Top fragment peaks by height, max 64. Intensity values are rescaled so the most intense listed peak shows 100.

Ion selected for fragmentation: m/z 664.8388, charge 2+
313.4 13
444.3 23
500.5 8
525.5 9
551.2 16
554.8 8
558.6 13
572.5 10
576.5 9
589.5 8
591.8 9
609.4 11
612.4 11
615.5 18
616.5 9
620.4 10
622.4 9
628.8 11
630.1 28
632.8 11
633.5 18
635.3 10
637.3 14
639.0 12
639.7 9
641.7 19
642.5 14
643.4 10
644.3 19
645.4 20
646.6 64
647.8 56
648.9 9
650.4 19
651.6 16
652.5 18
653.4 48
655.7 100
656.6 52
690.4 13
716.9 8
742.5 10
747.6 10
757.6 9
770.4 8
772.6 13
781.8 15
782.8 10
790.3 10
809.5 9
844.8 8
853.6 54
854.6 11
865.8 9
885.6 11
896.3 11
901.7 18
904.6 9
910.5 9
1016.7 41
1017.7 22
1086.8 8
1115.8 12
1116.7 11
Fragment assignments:
* 444.3 = y4+
* 572.5 = y5+
* 652.5 = b6-H2O+
* 653.4 = b6-NH3+
* 655.7 = precursor-H2O++
* 757.6 = b7+
* 772.6 = y7+
* 885.6 = b8+
* 901.7 = y8+
Candidate sequences: {"ANEIELSQPAEK": 0.90}
Intensity explained: 22%
Precursor neutral mass: 1327.663 Da

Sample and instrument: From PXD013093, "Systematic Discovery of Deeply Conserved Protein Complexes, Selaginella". The sample under study is from Selaginella moellendorffii. Sample conditions: run type: fraction series; material: green tissue; extract: native protein extract, size exclusion chromatography; fraction: SEC fraction 06. Protein cleavage by trypsin. The instrument used was Orbitrap Fusion Lumos. The fragment scans are low resolution (about ±0.5 m/z).